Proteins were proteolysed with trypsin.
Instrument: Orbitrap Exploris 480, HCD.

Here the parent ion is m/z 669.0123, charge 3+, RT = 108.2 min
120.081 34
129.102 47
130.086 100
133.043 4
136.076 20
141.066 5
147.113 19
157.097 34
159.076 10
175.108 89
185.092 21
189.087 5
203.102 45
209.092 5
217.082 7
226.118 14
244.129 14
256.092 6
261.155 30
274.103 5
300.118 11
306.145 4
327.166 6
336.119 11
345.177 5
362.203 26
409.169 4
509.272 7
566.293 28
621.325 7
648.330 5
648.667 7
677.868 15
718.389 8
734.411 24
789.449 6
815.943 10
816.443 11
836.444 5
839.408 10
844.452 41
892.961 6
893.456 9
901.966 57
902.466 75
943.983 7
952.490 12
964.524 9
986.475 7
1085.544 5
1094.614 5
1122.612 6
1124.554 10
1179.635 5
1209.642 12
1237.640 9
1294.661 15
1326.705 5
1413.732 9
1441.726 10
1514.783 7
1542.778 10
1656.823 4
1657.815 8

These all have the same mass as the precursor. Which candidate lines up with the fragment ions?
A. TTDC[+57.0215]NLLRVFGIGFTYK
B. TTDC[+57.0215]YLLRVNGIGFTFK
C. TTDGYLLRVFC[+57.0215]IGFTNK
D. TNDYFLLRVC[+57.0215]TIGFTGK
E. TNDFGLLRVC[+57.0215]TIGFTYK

Best fit: C
b and y ion matches: 5 for A, 5 for B, 16 for C, 5 for D and 2 for E.

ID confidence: confident
Peak assignments: 147.113 is y1 +K, 261.155 is y2 +N, 362.203 is y3 +T, 509.272 is y4 +F, 566.293 is y5 +G, 839.408 is y7 +C[+57.0215]I, 986.475 is y8 +F, 1085.544 is y9 +V, 621.325 is y10++ +R, 677.868 is y11++ +L, 734.411 is y12++ +L, 815.943 is y13++ +Y, 844.452 is y14++ +G, 901.966 is y15++ +D, 952.490 is y16++ +T, 203.102 is b2 +TT, 129.102 is y1-H2O, 130.086 is y1-NH3, 244.129 is y2-NH3, 345.177 is y3-NH3, 892.961 is y15-H2O++, 893.456 is y15-NH3++, 943.983 is y16-NH3++, 185.092 is b2-H2O, 300.118 is b3-H2O, 902.466 is b8-H2O, 175.108 is a2, 189.087 is internal TD-CO, 217.082 is internal TD, 256.092 is internal TDG-H2O, 274.103 is internal TDG, 306.145 is internal GFT, 336.119 is internal DGY, 120.081 is Imm-F, 133.043 is Imm-C(cam), 136.076 is Imm-Y, 816.443 is y13++ iso1